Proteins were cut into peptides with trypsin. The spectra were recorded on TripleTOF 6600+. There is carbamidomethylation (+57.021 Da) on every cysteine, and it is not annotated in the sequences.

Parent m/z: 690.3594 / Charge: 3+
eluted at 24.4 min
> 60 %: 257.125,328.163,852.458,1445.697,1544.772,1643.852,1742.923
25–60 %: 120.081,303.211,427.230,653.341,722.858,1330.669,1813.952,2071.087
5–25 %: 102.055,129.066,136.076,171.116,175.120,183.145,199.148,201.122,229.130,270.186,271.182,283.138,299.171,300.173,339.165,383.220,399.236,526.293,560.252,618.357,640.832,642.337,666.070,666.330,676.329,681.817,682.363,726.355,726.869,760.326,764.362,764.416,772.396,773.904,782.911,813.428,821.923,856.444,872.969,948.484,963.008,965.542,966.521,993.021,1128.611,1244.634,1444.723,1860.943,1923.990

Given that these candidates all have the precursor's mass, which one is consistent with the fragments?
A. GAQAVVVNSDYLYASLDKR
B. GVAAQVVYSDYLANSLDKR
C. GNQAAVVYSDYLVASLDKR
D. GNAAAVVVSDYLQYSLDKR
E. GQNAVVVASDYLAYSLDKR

The answer is A.

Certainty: firm
Marked peaks: 129.066 is b2, 136.076 is Imm-Y, 175.120 is y1, 229.130 is a3, 257.125 is b3, 299.171 is internal QAV, 303.211 is y2, 328.163 is b4, 399.236 is a5, 427.230 is b5, 526.293 is b6, 618.357 is y5, 722.858 is y12^2, 772.396 is y13^2, 821.923 is y14^2, 852.458 is y7, 965.542 is y8, 1128.611 is y9, 1330.669 is y11, 1444.723 is y12, 1923.990 is y17-17